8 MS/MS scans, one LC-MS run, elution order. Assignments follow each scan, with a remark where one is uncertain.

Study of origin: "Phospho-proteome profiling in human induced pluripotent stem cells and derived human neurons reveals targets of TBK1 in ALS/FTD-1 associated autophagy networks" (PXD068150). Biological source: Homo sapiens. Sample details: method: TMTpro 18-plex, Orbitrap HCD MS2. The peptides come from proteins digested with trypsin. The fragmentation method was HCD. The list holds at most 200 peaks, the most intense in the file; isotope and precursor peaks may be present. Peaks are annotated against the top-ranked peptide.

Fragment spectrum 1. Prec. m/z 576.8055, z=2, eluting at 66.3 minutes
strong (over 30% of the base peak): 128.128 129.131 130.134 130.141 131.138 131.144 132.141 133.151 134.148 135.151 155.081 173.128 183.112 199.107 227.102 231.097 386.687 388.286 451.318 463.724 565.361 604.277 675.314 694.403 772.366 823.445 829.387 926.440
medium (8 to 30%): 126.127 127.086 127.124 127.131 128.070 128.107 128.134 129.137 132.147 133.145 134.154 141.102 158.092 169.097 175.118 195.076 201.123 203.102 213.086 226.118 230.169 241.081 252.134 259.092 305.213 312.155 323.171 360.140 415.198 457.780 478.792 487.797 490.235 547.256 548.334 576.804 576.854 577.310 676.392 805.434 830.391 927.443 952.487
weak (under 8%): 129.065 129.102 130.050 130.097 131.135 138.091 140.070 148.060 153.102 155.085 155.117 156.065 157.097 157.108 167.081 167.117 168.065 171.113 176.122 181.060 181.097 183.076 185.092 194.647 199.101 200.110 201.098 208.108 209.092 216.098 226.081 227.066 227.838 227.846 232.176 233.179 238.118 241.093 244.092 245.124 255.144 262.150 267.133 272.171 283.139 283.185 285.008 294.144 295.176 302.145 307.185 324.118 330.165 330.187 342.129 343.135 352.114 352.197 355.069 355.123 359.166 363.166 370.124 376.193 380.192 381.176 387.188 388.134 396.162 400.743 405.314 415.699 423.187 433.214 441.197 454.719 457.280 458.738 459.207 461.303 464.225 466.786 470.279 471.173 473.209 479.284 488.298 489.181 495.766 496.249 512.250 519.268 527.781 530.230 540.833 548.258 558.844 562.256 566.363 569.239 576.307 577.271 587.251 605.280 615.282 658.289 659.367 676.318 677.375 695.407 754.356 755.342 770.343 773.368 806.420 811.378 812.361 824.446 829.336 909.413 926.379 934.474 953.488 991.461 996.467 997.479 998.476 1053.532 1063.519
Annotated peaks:
451.32,y1
565.36,y2
694.40,y3
823.45,y4
952.49,y5
1053.53,y6
201.12,b2
330.17,b3
459.21,b4
548.33,y2-NH3
676.39,y3-H2O
677.38,y3-NH3
805.43,y4-H2O
806.42,y4-NH3
934.47,y5-H2O
183.11,b2-H2O
312.16,b3-H2O
441.20,b4-H2O
173.13,a2
576.80,prec++
342.13,internal TEE-H2O
360.14,internal TEE
370.12,internal EEE-H2O
388.13,internal EEE
489.18,internal TEEE
305.21,whole tag
126.13,reporter ion
127.12,reporter ion
127.13,reporter ion
128.13,reporter ion
128.13,reporter ion
129.13,reporter ion
129.14,reporter ion
130.13,reporter ion
130.14,reporter ion
131.14,reporter ion
131.14,reporter ion
131.14,reporter ion
132.14,reporter ion
132.15,reporter ion
133.15,reporter ion
133.15,reporter ion
134.15,reporter ion
134.15,reporter ion
135.15,reporter ion
343.14,internal TEE-H2O M+1
566.36,y2 M+1
695.41,y3 M+1
824.45,y4 M+1
953.49,y5 M+1
Likeliest peptide: VTEEENK(+304.21)
Confidence in the match: confident, 99%
Precursor mass error: -2.6 ppm; Bond coverage: 6 of 6

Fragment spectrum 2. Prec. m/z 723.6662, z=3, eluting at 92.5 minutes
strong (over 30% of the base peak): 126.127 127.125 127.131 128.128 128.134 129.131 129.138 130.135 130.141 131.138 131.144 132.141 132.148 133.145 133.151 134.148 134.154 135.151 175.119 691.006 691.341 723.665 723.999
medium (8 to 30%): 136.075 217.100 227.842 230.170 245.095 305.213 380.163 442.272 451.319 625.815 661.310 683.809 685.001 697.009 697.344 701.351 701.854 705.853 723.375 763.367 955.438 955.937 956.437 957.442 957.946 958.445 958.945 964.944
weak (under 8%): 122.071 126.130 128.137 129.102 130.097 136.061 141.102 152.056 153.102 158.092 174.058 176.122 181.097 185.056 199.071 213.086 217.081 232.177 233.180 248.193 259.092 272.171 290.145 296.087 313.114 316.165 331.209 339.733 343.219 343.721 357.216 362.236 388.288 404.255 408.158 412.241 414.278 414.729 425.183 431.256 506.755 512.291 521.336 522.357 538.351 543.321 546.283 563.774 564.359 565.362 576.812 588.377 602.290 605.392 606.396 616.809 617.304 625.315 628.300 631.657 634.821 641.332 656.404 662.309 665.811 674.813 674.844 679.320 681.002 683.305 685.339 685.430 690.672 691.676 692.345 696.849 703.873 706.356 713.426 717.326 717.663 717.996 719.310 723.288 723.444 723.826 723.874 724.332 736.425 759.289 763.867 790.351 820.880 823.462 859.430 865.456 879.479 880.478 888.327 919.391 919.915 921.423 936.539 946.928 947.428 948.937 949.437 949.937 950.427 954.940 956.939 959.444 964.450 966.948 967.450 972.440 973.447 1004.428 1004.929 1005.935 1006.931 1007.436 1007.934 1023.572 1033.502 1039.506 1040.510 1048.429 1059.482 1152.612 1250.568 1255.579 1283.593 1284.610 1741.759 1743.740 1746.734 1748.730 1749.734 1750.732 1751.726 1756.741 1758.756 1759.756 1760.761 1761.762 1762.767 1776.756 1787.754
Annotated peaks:
175.12,y1
339.73,y3++
404.26,y4++
936.54,y5
1023.57,y6
512.29,y6++
1152.61,y7
576.81,y7++
641.33,y8++
705.85,y9++
763.37,y10++
820.88,y11++
362.24,b1
759.29,b4
888.33,b5
158.09,y1-NH3
696.85,y9-H2O++
431.26,b2-H3PO4
546.28,b3-H3PO4
661.31,b4-H3PO4
790.35,b5-H3PO4
919.39,b6-H3PO4
1048.43,b7-H3PO4
691.01,prec-H3PO4+++
717.66,prec-H2O+++
723.67,prec+++
305.21,whole tag
126.13,reporter ion
126.13,reporter ion
127.13,reporter ion
127.13,reporter ion
128.13,reporter ion
128.13,reporter ion
128.14,reporter ion
129.13,reporter ion
129.14,reporter ion
130.14,reporter ion
130.14,reporter ion
131.14,reporter ion
131.14,reporter ion
132.14,reporter ion
132.15,reporter ion
133.15,reporter ion
133.15,reporter ion
134.15,reporter ion
134.15,reporter ion
135.15,reporter ion
176.12,y1 M+1
662.31,b4-H3PO4 M+1
691.34,prec-H3PO4+++ M+1
691.68,prec-H3PO4+++ M+2
706.36,y9++ M+1
718.00,prec-H2O+++ M+1
724.00,prec+++ M+1
724.33,prec+++ M+2
763.87,y10++ M+1
Likeliest peptide: (+304.21)-GS(+79.97)DDEEESEEAK(+304.21)R
Confidence in the match: confident, 99%
Precursor mass error: +0.0 ppm; Bond coverage: 11 of 12; Termini: one end was not made by the enzyme

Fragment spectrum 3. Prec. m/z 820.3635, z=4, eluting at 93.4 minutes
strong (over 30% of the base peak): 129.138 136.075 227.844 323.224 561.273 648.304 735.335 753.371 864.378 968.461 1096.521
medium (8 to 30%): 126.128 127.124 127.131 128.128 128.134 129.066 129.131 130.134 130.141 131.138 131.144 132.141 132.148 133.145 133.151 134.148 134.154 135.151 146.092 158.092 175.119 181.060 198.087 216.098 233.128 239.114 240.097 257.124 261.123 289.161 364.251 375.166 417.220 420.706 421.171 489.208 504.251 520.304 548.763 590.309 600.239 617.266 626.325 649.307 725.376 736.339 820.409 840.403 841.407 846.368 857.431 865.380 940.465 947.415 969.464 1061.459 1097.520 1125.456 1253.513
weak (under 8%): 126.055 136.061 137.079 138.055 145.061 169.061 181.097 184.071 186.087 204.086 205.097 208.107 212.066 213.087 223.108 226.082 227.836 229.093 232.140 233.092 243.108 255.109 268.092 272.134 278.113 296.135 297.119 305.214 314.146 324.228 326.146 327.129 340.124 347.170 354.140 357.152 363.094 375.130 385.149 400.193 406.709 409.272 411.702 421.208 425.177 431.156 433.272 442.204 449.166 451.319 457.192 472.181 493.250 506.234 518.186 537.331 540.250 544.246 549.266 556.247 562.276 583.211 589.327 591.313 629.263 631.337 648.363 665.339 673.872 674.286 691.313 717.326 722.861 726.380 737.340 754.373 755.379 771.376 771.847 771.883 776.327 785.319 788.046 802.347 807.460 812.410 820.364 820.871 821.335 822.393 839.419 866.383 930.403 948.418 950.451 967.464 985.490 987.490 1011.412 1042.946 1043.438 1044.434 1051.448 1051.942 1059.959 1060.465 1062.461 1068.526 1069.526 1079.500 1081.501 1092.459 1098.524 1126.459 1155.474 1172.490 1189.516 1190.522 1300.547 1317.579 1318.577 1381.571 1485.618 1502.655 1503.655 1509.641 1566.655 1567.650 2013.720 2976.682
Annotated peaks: no ion series assigned
Likeliest peptide: no reliable match

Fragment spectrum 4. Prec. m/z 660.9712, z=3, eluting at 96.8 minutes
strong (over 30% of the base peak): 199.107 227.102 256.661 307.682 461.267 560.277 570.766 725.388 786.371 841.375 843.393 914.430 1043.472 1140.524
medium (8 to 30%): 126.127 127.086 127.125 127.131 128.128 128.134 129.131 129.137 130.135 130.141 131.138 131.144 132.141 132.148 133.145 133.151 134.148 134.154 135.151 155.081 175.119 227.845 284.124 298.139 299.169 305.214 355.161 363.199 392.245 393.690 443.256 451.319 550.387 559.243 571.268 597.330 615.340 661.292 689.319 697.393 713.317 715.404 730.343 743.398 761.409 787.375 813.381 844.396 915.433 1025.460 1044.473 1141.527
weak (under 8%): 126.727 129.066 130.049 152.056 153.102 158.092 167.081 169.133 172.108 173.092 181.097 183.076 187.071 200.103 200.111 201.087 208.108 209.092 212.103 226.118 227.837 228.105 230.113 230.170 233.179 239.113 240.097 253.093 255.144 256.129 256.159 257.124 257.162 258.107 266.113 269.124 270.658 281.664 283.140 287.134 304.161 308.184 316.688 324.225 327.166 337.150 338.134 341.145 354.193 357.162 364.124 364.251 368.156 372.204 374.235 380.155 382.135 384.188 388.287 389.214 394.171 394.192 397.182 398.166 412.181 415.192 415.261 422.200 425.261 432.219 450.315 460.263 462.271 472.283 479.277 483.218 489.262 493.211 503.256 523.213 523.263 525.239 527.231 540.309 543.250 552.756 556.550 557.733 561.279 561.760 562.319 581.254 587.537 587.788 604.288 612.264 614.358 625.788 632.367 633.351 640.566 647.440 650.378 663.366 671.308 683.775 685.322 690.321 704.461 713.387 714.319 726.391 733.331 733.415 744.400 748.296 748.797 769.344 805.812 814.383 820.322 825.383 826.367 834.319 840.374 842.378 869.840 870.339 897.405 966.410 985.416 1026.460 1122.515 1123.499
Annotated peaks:
175.12,y1
304.16,y2
432.22,y3
503.26,y4
560.28,y5
689.32,y6
786.37,y7
393.69,y7++
843.39,y8
422.20,y8++
914.43,y9
1043.47,y10
1140.52,y11
570.77,y11++
392.25,b1
559.24,b2
713.32,b4
841.38,b5
158.09,y1-NH3
287.13,y2-NH3
415.19,y3-NH3
543.25,y5-NH3
671.31,y6-H2O
769.34,y7-NH3
825.38,y8-H2O
826.37,y8-NH3
897.41,y9-NH3
1025.46,y10-H2O
1122.52,y11-H2O
1123.50,y11-NH3
561.76,y11-H2O++
625.79,y12-H2O++
461.27,b2-H3PO4
615.34,b4-H3PO4
743.40,b5-H3PO4
364.25,a1
685.32,a4
813.38,a5
127.09,internal PG-CO
129.07,internal AG
155.08,internal PG
172.11,internal AQ-CO
173.09,internal EA-CO
183.08,internal EA-H2O
187.07,internal EG
199.11,internal PE-CO
200.10,internal AQ
201.09,internal EA
209.09,internal PE-H2O
226.12,internal QP
227.10,internal PE
230.11,internal QE-CO
240.10,internal QE-H2O
257.12,internal GAQ
258.11,internal QE
266.11,internal GPE-H2O
283.14,internal PGQ
284.12,internal GPE
298.14,internal PEA
337.15,internal QPE-H2O
341.15,internal GPEG
355.16,internal QPE
412.18,internal GQPE
483.22,internal PEGAQ
581.25,internal PEAGPE
612.26,internal PEGAQE
305.21,whole tag
126.13,reporter ion
127.13,reporter ion
127.13,reporter ion
128.13,reporter ion
128.13,reporter ion
129.13,reporter ion
129.14,reporter ion
130.14,reporter ion
130.14,reporter ion
131.14,reporter ion
131.14,reporter ion
132.14,reporter ion
132.15,reporter ion
133.15,reporter ion
133.15,reporter ion
134.15,reporter ion
134.15,reporter ion
135.15,reporter ion
200.11,internal PE-CO M+1
228.11,internal PE M+1
394.19,y7++ M+1
462.27,b2-H3PO4 M+1
561.28,y5 M+1
571.27,y11++ M+1
690.32,y6 M+1
714.32,b4 M+1
744.40,b5-H3PO4 M+1
787.38,y7 M+1
814.38,a5 M+1
842.38,b5 M+1
844.40,y8 M+1
915.43,y9 M+1
1026.46,y10-H2O M+1
1044.47,y10 M+1
1141.53,y11 M+1
Likeliest peptide: (+304.21)-SS(+79.97)PGQPEAGPEGAQER
Confidence in the match: confident, 99%
Precursor mass error: +0.4 ppm; Bond coverage: 14 of 15

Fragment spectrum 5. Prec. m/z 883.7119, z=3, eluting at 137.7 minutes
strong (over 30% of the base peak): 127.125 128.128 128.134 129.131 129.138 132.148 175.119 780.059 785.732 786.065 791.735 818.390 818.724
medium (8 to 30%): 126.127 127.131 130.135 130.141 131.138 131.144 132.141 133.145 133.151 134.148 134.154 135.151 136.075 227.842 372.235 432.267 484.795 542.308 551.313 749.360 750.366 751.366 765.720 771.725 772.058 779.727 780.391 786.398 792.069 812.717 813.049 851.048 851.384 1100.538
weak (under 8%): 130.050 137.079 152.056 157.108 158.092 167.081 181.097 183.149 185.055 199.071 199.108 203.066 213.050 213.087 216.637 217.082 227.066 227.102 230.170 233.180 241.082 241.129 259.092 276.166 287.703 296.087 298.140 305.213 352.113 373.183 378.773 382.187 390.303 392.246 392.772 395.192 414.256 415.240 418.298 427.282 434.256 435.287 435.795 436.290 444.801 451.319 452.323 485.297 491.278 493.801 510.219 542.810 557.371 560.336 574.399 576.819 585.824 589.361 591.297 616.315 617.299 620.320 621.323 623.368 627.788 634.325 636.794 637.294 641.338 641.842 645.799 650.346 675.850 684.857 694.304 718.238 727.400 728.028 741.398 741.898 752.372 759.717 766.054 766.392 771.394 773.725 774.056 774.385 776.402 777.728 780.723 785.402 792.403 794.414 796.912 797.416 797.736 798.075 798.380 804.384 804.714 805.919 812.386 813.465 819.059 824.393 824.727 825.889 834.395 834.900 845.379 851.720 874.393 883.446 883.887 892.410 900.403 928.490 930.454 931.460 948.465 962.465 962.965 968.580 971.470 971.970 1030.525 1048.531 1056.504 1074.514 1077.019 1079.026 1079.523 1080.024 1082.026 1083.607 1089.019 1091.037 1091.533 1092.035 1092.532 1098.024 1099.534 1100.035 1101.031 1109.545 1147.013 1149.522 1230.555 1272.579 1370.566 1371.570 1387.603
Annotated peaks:
175.12,y1
432.27,y3
216.64,y3++
418.30,b1
574.40,b2
287.70,b2++
392.77,b4++
591.30,b7++
157.11,y1-H2O
158.09,y1-NH3
414.26,y3-H2O
415.24,y3-NH3
616.32,y5-H3PO4
373.18,y6-H3PO4++
874.39,y7-H3PO4
1370.57,y11-H3PO4
557.37,b2-NH3
427.28,b5-H3PO4++
968.58,b6-H3PO4
484.80,b6-H3PO4++
1083.61,b7-H3PO4
542.31,b7-H3PO4++
585.82,b8-H3PO4++
650.35,b9-H3PO4++
390.30,a1
851.05,prec-H3PO4+++
305.21,whole tag
126.13,reporter ion
127.13,reporter ion
127.13,reporter ion
128.13,reporter ion
128.13,reporter ion
129.13,reporter ion
129.14,reporter ion
130.14,reporter ion
130.14,reporter ion
131.14,reporter ion
131.14,reporter ion
132.14,reporter ion
132.15,reporter ion
133.15,reporter ion
133.15,reporter ion
134.15,reporter ion
134.15,reporter ion
135.15,reporter ion
485.30,b6-H3PO4++ M+1
542.81,b7-H3PO4++ M+1
851.38,prec-H3PO4+++ M+1
851.72,prec-H3PO4+++ M+2
1371.57,y11-H3PO4 M+1
Likeliest peptide: (+304.21)-LRPIS(+79.97)DDSES(+79.97)IEES(+79.97)DTRR
Confidence in the match: possible, 45%
Runners-up: (+304.21)-LRPIS(+79.97)DDS(+79.97)ESIEES(+79.97)DTRR (unlikely, 15%); (+304.21)-LRPIS(+79.97)DDS(+79.97)ES(+79.97)IEESDTRR (unlikely, 10%); other (unlikely, 30%)
Too few site-determining ions to place the modification firmly.

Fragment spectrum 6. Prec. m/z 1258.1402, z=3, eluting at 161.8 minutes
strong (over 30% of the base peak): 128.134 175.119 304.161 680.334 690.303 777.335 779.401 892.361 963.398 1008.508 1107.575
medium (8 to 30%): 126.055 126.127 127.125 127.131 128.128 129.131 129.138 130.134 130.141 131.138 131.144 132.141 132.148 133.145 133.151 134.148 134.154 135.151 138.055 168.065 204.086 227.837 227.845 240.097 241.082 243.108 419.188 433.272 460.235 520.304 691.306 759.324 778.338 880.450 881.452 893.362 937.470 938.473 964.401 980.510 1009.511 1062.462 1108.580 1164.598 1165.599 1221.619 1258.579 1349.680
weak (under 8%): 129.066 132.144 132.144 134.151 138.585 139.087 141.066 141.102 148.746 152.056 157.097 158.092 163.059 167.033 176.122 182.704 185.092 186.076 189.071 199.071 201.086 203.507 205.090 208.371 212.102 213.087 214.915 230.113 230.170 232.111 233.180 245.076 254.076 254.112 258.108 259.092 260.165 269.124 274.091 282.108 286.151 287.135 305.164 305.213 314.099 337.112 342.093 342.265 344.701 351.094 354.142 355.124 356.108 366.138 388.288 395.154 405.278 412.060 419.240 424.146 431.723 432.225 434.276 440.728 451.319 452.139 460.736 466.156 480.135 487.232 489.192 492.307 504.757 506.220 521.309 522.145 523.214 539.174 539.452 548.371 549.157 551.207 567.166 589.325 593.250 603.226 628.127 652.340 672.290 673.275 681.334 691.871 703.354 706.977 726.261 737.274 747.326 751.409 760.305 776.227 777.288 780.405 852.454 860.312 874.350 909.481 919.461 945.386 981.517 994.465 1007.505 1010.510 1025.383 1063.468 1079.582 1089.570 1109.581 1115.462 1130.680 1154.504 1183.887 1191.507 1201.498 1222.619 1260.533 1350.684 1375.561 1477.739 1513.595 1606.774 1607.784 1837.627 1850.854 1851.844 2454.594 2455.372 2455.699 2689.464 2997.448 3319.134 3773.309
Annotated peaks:
175.12,y1
304.16,y2
419.19,y3
506.22,y4
593.25,y5
690.30,y6
777.34,y7
892.36,y8
963.40,y9
1062.46,y10
1191.51,y11
737.27,y13++
433.27,b1
520.30,b2
680.33,b3
779.40,b4
880.45,b5
937.47,b6
1008.51,b7
1107.58,b8
1164.60,b9
1221.62,b10
1349.68,b11
1477.74,b12
1606.77,b13
1850.85,b15
158.09,y1-NH3
286.15,y2-H2O
287.14,y2-NH3
489.19,y4-NH3
672.29,y6-H2O
673.28,y6-NH3
759.32,y7-H2O
760.31,y7-NH3
874.35,y8-H2O
945.39,y9-H2O
1260.53,y12-H3PO4
1375.56,y13-H3PO4
919.46,b6-H2O
1089.57,b8-H2O
405.28,a1
492.31,a2
652.34,a3
751.41,a4
852.45,a5
909.48,a6
980.51,a7
1079.58,a8
129.07,internal GA
157.10,internal VG
185.09,internal SP
212.10,internal TGA-H2O
230.11,internal TGA
240.10,internal QE-H2O
243.11,internal GGQ
245.08,internal ED
258.11,internal QE
305.21,whole tag
126.13,reporter ion
127.13,reporter ion
127.13,reporter ion
128.13,reporter ion
128.13,reporter ion
129.13,reporter ion
129.14,reporter ion
130.13,reporter ion
130.14,reporter ion
131.14,reporter ion
131.14,reporter ion
132.14,reporter ion
132.14,reporter ion
132.14,reporter ion
132.15,reporter ion
133.15,reporter ion
133.15,reporter ion
134.15,reporter ion
134.15,reporter ion
134.15,reporter ion
135.15,reporter ion
176.12,y1 M+1
305.16,y2 M+1
434.28,b1 M+1
521.31,b2 M+1
681.33,b3 M+1
691.31,y6 M+1
778.34,y7 M+1
780.41,b4 M+1
881.45,b5 M+1
893.36,y8 M+1
938.47,b6 M+1
964.40,y9 M+1
981.52,a7 M+1
1009.51,b7 M+1
1010.51,b7 M+2
1063.47,y10 M+1
1108.58,b8 M+1
1109.58,b8 M+2
1165.60,b9 M+1
1222.62,b10 M+1
1350.68,b11 M+1
1607.78,b13 M+1
1851.84,b15 M+1
Likeliest peptide: (+304.21)-QSC(+57.02)VTGAVGGQQEDEDS(+79.97)S(+79.97)DS(+79.97)EVADSPSSDER
Confidence in the match: probable, 95%
Precursor mass error: +0.3 ppm; Bond coverage: 26 of 30

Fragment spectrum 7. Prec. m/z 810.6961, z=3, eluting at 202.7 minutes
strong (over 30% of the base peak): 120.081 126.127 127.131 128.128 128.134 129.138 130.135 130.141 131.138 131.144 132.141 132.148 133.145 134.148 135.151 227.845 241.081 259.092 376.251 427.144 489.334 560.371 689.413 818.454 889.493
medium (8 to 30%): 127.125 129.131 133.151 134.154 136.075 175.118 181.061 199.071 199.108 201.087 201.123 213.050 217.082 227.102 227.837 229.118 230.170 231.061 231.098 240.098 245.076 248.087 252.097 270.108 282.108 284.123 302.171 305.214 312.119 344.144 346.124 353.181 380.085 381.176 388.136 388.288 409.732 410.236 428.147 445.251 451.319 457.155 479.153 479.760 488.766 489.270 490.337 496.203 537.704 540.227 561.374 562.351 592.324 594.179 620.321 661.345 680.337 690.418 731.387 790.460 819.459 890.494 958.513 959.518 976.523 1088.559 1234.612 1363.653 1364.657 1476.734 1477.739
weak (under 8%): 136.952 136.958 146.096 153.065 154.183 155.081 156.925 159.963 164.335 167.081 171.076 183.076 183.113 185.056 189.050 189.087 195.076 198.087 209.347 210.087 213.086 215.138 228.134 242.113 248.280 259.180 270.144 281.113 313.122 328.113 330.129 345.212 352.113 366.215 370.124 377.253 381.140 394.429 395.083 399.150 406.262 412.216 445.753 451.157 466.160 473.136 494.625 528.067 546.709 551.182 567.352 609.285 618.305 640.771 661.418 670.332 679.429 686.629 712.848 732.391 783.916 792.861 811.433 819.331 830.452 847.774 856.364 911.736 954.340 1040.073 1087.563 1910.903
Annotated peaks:
248.09,y2
954.34,y8
376.25,b1
489.33,b2
560.37,b3
689.41,b4
818.45,b5
889.49,b6
976.52,b7
1234.61,b9
1363.65,b10
1476.73,b11
231.06,y2-NH3
344.14,y3-NH3
856.36,y8-H3PO4
958.51,b7-H2O
1087.56,b8-H2O
661.42,a4
790.46,a5
312.12,internal AEE-H2O
328.11,internal SEE-H2O
330.13,internal AEE
346.12,internal SEE
370.12,internal EEE-H2O
380.09,internal PS(+79.97)D
388.14,internal EEE
479.15,internal PS(+79.97)DV
594.18,internal PS(+79.97)DVD
305.21,whole tag
126.13,reporter ion
127.13,reporter ion
127.13,reporter ion
128.13,reporter ion
128.13,reporter ion
129.13,reporter ion
129.14,reporter ion
130.14,reporter ion
130.14,reporter ion
131.14,reporter ion
131.14,reporter ion
132.14,reporter ion
132.15,reporter ion
133.15,reporter ion
133.15,reporter ion
134.15,reporter ion
134.15,reporter ion
135.15,reporter ion
313.12,internal AEE-H2O M+1
377.25,b1 M+1
490.34,b2 M+1
561.37,b3 M+1
690.42,b4 M+1
819.46,b5 M+1
890.49,b6 M+1
959.52,b7-H2O M+1
1088.56,b8-H2O M+1
1364.66,b10 M+1
1477.74,b11 M+1
Likeliest peptide: (+304.21)-ALAEEASEEELPS(+79.97)DVDLND
Confidence in the match: confident, 99%
Precursor mass error: -1.3 ppm; Bond coverage: 11 of 18; Termini: one end was not made by the enzyme

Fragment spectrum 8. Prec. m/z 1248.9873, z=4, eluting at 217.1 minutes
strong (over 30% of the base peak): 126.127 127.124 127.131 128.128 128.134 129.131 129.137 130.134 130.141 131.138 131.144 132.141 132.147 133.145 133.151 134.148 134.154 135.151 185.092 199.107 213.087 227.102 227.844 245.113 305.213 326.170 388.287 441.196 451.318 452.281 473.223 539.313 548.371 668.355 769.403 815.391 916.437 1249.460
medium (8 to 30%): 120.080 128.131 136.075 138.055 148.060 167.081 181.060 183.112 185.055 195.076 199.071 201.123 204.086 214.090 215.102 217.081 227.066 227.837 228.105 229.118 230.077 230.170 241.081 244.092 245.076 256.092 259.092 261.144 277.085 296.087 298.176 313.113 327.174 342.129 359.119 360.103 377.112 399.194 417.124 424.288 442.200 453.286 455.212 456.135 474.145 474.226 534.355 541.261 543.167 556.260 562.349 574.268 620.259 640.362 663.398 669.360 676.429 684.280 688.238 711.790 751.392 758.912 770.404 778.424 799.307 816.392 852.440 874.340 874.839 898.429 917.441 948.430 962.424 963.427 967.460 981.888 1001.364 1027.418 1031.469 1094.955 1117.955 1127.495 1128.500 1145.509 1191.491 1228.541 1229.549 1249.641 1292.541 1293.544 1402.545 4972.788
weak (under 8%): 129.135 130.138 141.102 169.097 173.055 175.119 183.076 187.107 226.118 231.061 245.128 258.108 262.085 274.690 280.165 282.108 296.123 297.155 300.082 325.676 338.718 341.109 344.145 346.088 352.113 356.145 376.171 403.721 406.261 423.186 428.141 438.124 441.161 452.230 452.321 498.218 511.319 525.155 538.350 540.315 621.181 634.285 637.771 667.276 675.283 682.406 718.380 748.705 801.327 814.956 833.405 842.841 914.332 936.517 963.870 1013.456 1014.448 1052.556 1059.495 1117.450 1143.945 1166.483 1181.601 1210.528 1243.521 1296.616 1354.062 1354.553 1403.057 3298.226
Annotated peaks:
148.06,y1
261.14,y2
376.17,y3
473.22,y4
620.26,y5
1052.56,y6
1181.60,y7
1296.62,y8
452.28,b1
539.31,b2
668.36,b3
455.21,y4-H2O
556.26,y5-CH4SO
1402.55,y22-H3PO4++
424.29,a1
511.32,a2
640.36,a3
120.08,imm F
305.21,whole tag
126.13,reporter ion
127.12,reporter ion
127.13,reporter ion
128.13,reporter ion
128.13,reporter ion
128.13,reporter ion
129.13,reporter ion
129.14,reporter ion
129.14,reporter ion
130.13,reporter ion
130.14,reporter ion
130.14,reporter ion
131.14,reporter ion
131.14,reporter ion
132.14,reporter ion
132.15,reporter ion
133.15,reporter ion
133.15,reporter ion
134.15,reporter ion
134.15,reporter ion
135.15,reporter ion
453.29,b1 M+1
474.23,y4 M+1
540.32,b2 M+1
669.36,b3 M+1
1403.06,y22-H3PO4++ M+1
Likeliest peptide: (+304.21)-FSEMMNN(+0.98)MGGDEDVDLPEVDGADDDS(+79.97)QDS(+79.97)DDEK(+304.21)M(+15.99)PDLE with an M+1 precursor
Confidence in the match: unlikely, 25%
Runners-up: (+304.21)-FSEMMN(+0.98)NMGGDEDVDLPEVDGADDDS(+79.97)QDS(+79.97)DDEK(+304.21)M(+15.99)PDLE with an M+1 precursor (unlikely, 25%); other (possible, 50%)